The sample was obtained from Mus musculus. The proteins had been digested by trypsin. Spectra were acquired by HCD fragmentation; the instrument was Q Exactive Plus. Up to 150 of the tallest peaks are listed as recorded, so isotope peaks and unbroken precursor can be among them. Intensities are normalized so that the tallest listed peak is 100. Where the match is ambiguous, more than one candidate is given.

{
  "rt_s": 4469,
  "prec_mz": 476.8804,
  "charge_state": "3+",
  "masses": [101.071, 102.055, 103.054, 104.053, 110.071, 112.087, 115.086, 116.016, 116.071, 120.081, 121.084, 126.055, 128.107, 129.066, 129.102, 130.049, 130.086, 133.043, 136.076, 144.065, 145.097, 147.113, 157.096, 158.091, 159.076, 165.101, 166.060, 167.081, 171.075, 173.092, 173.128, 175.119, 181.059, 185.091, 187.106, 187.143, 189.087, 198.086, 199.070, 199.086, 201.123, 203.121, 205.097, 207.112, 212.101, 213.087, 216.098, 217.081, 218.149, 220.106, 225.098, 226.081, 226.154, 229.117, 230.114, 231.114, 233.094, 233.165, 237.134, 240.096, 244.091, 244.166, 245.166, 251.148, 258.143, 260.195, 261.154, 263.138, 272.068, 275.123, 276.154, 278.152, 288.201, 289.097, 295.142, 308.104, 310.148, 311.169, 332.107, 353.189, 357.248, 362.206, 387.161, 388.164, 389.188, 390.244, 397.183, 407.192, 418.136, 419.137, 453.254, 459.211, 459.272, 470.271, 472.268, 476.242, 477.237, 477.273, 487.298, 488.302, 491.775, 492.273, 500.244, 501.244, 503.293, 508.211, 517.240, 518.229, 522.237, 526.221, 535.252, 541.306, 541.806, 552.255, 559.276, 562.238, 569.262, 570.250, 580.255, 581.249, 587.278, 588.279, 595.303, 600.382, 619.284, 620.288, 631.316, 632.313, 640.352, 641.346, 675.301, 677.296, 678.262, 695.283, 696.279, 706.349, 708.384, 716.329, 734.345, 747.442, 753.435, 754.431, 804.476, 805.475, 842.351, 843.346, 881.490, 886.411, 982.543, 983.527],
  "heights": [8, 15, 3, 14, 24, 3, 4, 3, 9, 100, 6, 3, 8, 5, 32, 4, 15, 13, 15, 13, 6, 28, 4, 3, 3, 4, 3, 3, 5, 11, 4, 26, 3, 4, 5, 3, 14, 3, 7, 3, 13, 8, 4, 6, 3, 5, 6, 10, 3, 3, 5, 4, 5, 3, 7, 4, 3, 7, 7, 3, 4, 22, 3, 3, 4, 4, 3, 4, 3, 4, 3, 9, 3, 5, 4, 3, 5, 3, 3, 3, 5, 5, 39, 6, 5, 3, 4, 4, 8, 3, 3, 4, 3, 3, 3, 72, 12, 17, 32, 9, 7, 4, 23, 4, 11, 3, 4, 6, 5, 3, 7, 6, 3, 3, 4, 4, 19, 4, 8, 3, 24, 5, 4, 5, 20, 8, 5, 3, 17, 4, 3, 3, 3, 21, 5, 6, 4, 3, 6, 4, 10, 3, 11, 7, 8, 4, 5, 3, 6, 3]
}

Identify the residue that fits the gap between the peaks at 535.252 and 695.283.
The peaks are 160.031 apart, matching cysteine (C) with carbamidomethylation with residue mass 160.031.

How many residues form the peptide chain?
A total of 11 residues.

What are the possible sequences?
RDDLSFC(cam)QEMK
Estimated probability: 0.99

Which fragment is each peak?
y1 (147.113), y2 (278.152), y3 (407.192), y4 (535.252), y5 (695.283), y6 (842.351), b3 (387.161), b4 (500.244), b5 (587.278), b6 (734.345), y1-H2O (129.102), y1-NH3 (130.086), y3-H2O (389.188), y4-H2O (517.240), y4-NH3 (518.229), y5-NH3 (678.262), b5-H2O (569.262), b5-NH3 (570.250), b6-H2O (716.329), a6 (706.349), internal C(cam)QE (418.136), immonium Q (101.071), immonium E (102.055), immonium M (104.053), immonium R-NH3 (112.087), immonium F (120.081), immonium C(cam) (133.043), immonium F M+1 (121.084), b3 M+1 (388.164), internal C(cam)QE M+1 (419.137), b4 M+1 (501.244), b5 M+1 (588.279), y5 M+1 (696.279)
Probably mixed in: DTMVTQLHSQIR/3 at m/z 476.91, with y1 (175.119), b2 (217.081), y2 (288.201), y4 (503.293), y5 (640.352), y6 (753.435), y7 (881.490), y8 (982.543)